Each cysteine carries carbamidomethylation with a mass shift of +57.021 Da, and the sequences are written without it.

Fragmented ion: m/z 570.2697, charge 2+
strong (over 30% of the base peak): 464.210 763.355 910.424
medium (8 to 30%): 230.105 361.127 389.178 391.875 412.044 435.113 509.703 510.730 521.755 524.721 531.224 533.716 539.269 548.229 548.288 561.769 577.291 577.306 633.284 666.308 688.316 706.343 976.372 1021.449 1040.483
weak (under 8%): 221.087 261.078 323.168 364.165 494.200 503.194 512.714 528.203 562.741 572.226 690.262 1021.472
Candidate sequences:
1) TQFGEIGEMK (confident, 99%)
Error: -7.0 ppm; Matched intensity: 51%; Bonds covered: 5 of 9
Matched peaks:
- 464.210: y4
- 577.306: y5
- 706.343: y6
- 763.355: y7
- 910.424: y8
- 389.178: y3-H2O
- 688.316: y6-H2O
- 1021.472: y9-NH3
- 510.730: y9-H2O^2
- 561.769: precursor-NH3^2

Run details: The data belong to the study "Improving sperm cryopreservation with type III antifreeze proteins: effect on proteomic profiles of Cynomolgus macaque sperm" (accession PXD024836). The sample: organism: Macaca fascicularis; material: sperm. Cleavage enzyme: trypsin. For these measurements the instrument was timsTOF Pro.